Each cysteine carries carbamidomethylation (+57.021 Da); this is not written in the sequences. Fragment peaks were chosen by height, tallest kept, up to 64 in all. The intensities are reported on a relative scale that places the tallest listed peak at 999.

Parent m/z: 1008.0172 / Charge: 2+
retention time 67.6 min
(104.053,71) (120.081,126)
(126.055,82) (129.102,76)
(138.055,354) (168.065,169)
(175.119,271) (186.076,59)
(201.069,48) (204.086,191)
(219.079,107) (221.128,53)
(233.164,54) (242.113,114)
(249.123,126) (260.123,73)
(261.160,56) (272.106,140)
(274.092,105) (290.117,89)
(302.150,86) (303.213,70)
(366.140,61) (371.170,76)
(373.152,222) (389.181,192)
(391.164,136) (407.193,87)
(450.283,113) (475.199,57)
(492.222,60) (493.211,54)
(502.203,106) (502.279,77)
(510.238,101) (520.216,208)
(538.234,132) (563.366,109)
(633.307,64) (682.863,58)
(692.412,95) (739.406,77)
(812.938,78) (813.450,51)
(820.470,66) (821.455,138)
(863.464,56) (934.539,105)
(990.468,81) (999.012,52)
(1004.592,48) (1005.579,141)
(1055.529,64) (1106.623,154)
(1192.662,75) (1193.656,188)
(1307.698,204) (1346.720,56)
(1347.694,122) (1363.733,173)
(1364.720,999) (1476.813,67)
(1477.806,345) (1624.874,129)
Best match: MSATFIGNSTAIQ[Deamidated]ELFKR, probability 99%
PTMs: deamidation on Q13 | Elemental formula: C89H143N23O28S | Theoretical neutral mass: 2014.0194 Da | Mass error: +0.2 ppm | Backbone bonds with an ion: 16 of 17 | Residues the ladder does not order: M1-S2
Explained peaks: 104.05 -> M immonium | 120.08 -> F immonium | 175.12 -> y1 | 201.07 -> b2-H2O | 219.08 -> b2 | 221.13 -> int. TF-CO | 233.16 -> int. FI-CO | 242.11 -> int. SAT-H2O | 249.12 -> int. TF | 260.12 -> int. SAT | 261.16 -> int. FI | 272.11 -> b3-H2O | 290.12 -> b3 | 303.21 -> y2 | 373.15 -> b4-H2O | 391.16 -> b4 | 407.19 -> int. SATF | 450.28 -> y3 | 510.24 -> a5 | 538.23 -> b5 | 563.37 -> y4 | 633.31 -> b6-H2O | 682.86 -> y12²⁺ | 692.41 -> y5 | 739.41 -> y13²⁺ | 812.94 -> y14²⁺ | 821.46 -> y6 | 863.46 -> y15²⁺ | 934.54 -> y7 | 999.01 -> prec-H2O²⁺ | 1005.58 -> y8 | 1106.62 -> y9 | 1193.66 -> y10 | 1307.70 -> y11 | 1346.72 -> y12-H2O | 1347.69 -> y12-NH3 | 1364.72 -> y12 | 1477.81 -> y13 | 1624.87 -> y14

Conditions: In terms of species, the sample is from Homo sapiens. Sample conditions: material: ejaculated spermatozoa. Proteins were subjected to digestion with trypsin. Fragmentation mode: HCD.